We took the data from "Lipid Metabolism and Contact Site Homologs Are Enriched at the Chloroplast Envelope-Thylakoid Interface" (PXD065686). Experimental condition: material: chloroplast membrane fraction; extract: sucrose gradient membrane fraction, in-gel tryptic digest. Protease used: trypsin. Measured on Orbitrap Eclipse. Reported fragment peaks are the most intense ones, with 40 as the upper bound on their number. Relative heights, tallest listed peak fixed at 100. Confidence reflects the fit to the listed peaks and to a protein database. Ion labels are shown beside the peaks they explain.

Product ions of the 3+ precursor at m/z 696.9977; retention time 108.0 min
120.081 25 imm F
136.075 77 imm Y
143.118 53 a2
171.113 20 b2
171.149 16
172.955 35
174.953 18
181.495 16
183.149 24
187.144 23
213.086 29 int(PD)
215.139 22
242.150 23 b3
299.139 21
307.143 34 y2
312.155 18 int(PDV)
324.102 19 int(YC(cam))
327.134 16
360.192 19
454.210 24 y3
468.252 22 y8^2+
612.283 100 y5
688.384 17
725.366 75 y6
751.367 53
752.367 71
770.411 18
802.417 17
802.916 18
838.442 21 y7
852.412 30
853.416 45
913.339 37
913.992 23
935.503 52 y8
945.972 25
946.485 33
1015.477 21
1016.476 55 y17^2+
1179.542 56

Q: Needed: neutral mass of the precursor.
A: M = (m/z − 1.00728) × 3 = 2087.971 Da.

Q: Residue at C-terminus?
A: Lysine, K.

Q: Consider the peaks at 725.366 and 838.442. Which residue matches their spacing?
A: With a residue mass of 113.084, leucine or isoleucine (L/I) matches the gap of 113.076.

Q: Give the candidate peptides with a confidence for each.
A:
1) GLAPDVYC(cam)YDPLISAFC(cam)K, almost certain